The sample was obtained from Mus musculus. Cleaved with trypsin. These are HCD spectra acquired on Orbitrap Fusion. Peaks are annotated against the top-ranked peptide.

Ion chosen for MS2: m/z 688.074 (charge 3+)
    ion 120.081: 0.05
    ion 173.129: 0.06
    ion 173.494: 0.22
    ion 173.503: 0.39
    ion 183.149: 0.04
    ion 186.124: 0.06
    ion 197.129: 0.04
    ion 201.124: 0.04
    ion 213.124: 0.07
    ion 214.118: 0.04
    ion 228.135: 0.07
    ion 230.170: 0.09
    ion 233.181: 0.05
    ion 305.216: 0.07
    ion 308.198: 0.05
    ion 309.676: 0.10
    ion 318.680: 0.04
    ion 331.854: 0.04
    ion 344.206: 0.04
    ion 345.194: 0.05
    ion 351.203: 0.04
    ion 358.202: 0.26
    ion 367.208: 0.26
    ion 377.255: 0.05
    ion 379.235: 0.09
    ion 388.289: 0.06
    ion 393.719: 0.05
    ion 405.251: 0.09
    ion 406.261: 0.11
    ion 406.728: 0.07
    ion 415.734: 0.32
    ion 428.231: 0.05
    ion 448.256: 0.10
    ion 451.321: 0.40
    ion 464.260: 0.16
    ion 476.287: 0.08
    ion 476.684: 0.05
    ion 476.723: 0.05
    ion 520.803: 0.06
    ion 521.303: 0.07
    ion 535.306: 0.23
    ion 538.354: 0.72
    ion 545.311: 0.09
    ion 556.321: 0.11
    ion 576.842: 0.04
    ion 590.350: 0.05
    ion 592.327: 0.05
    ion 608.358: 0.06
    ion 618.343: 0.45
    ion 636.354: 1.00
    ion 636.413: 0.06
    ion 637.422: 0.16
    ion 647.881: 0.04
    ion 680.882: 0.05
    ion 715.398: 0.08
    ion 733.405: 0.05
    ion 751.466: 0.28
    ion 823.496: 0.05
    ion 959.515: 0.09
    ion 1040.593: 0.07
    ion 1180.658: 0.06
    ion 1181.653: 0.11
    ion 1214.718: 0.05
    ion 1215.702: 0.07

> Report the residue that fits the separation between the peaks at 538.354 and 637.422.
The distance between the peaks is 99.068, which fits the residue mass of valine (V), 99.068.

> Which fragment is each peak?
173.129,int. SL-CO
186.124,int. NV-CO
201.124,int. SL
214.118,int. NV
228.135,int. LN
305.216,tag ion
308.198,int. PPL
379.235,int. PPLA
405.251,int. PPPL
406.261,b1
451.321,y1
476.287,int. PPPLA
535.306,b2
538.354,y2
608.358,a3
618.343,b3-H2O
636.354,b3
637.422,y3
715.398,b4-H2O
733.405,b4
751.466,y4
1040.593,b7
1180.658,b9-H2O

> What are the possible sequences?
#1 (tmtpro)-TETPPPLASLNVSK(tmtpro) (prob. 99%)

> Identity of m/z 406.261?
Ion: b1. m/z: 406.261. Corresponds to the first residue (T), charge 1+.

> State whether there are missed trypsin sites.
There are none.

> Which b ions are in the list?
b1, b2, b3, b4 and b7.